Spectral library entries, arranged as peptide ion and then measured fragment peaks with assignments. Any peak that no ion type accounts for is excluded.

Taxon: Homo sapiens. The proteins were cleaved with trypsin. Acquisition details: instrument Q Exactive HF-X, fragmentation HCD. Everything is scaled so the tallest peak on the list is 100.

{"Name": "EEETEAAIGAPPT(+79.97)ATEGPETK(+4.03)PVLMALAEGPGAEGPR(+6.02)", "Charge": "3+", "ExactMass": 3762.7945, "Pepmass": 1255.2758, "Mz": [1333.202, 1382.189, 1397.231, 1570.837, 1236.149, 760.300, 746.399, 1446.220, 742.290, 314.171, 671.245, 1453.771, 335.213, 1373.689, 1368.722, 930.403, 241.082, 259.093, 946.468, 471.173, 1194.641, 1001.441, 1130.573, 855.379, 875.435, 873.388, 2087.122, 983.434, 231.099, 370.125, 1261.624, 388.136, 1159.103, 600.215, 689.265, 689.371, 1502.752, 1059.543], "rel": [100, 91, 62, 58, 51, 39, 34, 33, 33, 33, 23, 21, 20, 19, 18, 17, 17, 17, 17, 17, 17, 16, 13, 13, 13, 13, 13, 12, 11, 11, 11, 11, 11, 10, 10, 10, 10, 10], "ann": ["y27-H3PO4++", "y27++", "y29-H3PO4++", "y16", "y25-H3PO4++", "b7", "y8", "y29++", "b7-H2O", "int(LAE)", "b6-H2O", "y30-H3PO4++", "y3", "y27-NH3++", "y28-H3PO4++", "b9", "b2-H2O", "b2", "y10", "b4-H2O", "y24++", "b10", "y12", "b8-H2O", "y9", "b8", "y21", "b10-H2O", "a2", "b3-H2O", "y13", "b3", "y23++", "b5-H2O", "b6", "y7", "y30++", "y11"]}
Match confidence: fairly high, 90%